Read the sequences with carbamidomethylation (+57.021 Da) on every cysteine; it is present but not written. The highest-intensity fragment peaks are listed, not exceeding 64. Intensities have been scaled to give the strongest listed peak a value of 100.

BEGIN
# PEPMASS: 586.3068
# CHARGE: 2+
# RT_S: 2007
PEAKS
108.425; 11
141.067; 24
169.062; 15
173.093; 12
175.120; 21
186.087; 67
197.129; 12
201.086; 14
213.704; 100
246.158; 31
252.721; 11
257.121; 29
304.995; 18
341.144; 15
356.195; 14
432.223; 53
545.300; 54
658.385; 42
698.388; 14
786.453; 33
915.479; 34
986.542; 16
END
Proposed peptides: {"ANAEQILGEAR": "99%"}
Modifications: none; Calculated mass: 1170.5993 Da; Precursor mass error: -0.2 ppm; Matched intensity: 66%; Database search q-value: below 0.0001; Neutral mass: 1170.599 Da
Interpreted peaks:
* 175.120 = y1+
* 246.158 = y2+
* 432.223 = y4+
* 545.300 = y5+
* 658.385 = y6+
* 786.453 = y7+
* 915.479 = y8+
* 986.542 = y9+
* 186.087 = b2+
* 257.121 = b3+
* 169.062 = b2-NH3+
* 173.093 = int. AE-CO
* 201.086 = int. AE

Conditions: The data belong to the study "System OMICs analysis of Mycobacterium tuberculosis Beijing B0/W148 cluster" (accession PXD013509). Source species: Mycobacterium tuberculosis. Conditions of this sample: material: cells; medium: Middlebrook 7H9 with OADC; extract: whole-cell lysate, in-gel trypsin digest. Proteins were proteolysed with trypsin. The mass spectrometer used for acquisition was Q Exactive.